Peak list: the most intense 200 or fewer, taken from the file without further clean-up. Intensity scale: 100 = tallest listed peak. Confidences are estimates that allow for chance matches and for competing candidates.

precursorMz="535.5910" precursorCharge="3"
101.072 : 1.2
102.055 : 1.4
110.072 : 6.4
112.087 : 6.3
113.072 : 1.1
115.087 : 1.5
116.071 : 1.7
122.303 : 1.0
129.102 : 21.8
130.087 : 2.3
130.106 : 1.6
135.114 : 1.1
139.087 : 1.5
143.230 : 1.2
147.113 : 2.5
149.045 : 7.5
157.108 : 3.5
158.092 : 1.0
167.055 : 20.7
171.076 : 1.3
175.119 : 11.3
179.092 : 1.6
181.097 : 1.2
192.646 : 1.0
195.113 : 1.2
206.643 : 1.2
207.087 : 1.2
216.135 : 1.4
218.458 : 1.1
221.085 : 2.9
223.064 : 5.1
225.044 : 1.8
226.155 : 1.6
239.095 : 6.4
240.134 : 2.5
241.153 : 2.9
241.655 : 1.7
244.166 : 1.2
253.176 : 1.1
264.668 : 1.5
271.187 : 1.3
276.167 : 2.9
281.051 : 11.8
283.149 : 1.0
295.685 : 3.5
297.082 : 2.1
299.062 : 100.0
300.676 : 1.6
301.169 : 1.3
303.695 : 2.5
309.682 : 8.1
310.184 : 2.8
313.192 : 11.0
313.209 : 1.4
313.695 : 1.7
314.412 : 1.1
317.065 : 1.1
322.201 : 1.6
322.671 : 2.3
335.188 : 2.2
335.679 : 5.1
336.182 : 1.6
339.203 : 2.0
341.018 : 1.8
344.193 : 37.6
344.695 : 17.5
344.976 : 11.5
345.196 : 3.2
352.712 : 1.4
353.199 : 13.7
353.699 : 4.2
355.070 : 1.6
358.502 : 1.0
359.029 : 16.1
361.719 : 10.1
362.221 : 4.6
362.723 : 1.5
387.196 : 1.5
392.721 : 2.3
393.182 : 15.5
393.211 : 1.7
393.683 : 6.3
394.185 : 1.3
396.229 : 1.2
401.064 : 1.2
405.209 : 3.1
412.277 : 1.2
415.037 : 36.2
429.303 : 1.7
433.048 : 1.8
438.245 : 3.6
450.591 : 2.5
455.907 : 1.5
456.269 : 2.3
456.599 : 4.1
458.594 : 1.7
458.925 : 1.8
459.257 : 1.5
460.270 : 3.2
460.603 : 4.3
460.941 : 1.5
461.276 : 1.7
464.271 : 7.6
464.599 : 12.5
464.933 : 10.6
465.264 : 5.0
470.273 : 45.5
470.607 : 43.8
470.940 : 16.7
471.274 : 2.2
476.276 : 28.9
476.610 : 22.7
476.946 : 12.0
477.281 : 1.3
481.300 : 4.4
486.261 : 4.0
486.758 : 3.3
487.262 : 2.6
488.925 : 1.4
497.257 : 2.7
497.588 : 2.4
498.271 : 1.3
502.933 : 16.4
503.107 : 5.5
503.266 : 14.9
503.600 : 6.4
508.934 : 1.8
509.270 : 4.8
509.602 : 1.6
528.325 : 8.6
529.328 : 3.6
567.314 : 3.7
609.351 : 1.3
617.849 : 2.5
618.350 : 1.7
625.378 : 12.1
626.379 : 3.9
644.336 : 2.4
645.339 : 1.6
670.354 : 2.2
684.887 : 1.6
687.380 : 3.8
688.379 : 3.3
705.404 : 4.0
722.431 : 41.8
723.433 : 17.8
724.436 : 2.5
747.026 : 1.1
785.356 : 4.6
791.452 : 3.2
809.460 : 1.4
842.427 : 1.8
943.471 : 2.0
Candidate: RRVS(+79.97)HS(+79.97)PPPKQR - 0.99
PTMs: phosphorylation on S4 and phosphorylation on S6 | Error: +0.9 ppm | Intensity explained: 26% | Order not shown by the fragments: S4-S6, P9-Q11
Marked peaks: 175.119 -> y1 +R | 528.325 -> y4 +PKQ | 264.668 -> y4^2 | 625.378 -> y5 +P | 313.192 -> y5^2 | 722.431 -> y6 +P | 361.719 -> y6^2 | 313.209 -> b2 +RR | 157.108 -> b2^2 | 412.277 -> b3 +V | 206.643 -> b3^2 | 158.092 -> y1-NH3 | 705.404 -> y6-NH3 | 791.452 -> y7-H3PO4 | 396.229 -> y7-H3PO4^2 | 481.300 -> b4-H3PO4 | 241.153 -> b4-H3PO4^2 | 309.682 -> b5-H3PO4^2 | 785.356 -> b6-H3PO4 | 393.182 -> b6-H3PO4^2 | 502.933 -> precursor-H3PO4^3 | 101.072 -> Imm-Q | 110.072 -> Imm-H | 112.087 -> Imm-R-NH3 | 241.655 -> b4-H3PO4^2 isotope | 310.184 -> b5-H3PO4^2 isotope | 313.695 -> y5^2 isotope | 362.221 -> y6^2 isotope | 362.723 -> y6^2 2nd isotope | 393.683 -> b6-H3PO4^2 isotope | 394.185 -> b6-H3PO4^2 2nd isotope | 503.266 -> precursor-H3PO4^3 isotope | 503.600 -> precursor-H3PO4^3 2nd isotope | 529.328 -> y4 isotope | 626.379 -> y5 isotope | 723.433 -> y6 isotope | 724.436 -> y6 2nd isotope

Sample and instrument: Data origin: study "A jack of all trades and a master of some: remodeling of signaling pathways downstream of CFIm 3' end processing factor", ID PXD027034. Sample species: Homo sapiens. Experimental condition: material: cultured cells (cell line). The mass spectrometer used for acquisition was Q Exactive HF.